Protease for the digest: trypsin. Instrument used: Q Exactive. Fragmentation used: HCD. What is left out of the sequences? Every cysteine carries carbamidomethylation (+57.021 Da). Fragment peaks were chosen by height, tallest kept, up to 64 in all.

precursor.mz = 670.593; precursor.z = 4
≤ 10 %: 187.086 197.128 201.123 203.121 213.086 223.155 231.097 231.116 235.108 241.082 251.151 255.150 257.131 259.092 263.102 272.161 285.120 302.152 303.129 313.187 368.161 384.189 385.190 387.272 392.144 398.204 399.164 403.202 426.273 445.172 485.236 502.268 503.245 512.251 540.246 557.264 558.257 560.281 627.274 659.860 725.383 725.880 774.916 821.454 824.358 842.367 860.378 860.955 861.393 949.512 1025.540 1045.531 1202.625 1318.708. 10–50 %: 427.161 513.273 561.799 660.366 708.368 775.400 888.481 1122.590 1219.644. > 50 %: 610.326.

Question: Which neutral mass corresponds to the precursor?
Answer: In daltons, 2678.343, from (m/z − 1.00728) × 4.

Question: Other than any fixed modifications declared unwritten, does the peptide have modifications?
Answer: The answer is no.

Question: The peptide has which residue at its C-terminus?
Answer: Arginine (R).

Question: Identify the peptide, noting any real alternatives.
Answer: EEWISNTVTAVMVPPHIDGSEIVR [99%]

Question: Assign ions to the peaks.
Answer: int VP = 197.128, int IS = 201.123, int VM-CO = 203.121, int HI-CO = 223.155, a2 = 231.097, int VM = 231.116, b2-H2O = 241.082, int HI = 251.151, b2 = 259.092, int VTA = 272.161, int SNT-H2O = 285.120, int AVM = 302.152, int SNT = 303.129, y3 = 387.272, int TAVM = 403.202, b3-H2O = 427.161, b3 = 445.172, y9^2+ = 513.273, b4-H2O = 540.246, b4 = 558.257, int PPHID = 560.281, y10^2+ = 561.799, y11^2+ = 610.326, b5-H2O = 627.274, y12^2+ = 659.860, y6 = 660.366, y13^2+ = 725.383, y13^2+ isotope = 725.880, y14^2+ = 774.916, y7 = 775.400, b7-H2O = 842.367, b7 = 860.378, y16^2+ = 860.955, y8 = 888.481, y9 = 1025.540, y10 = 1122.590, y11-NH3 = 1202.625, y11 = 1219.644, y12 = 1318.708
Probably co-isolated: DFEQIGEFLSR [z=2] - b2 = 263.102, b3 = 392.144, y6 = 708.368, y7 = 821.454, y8 = 949.512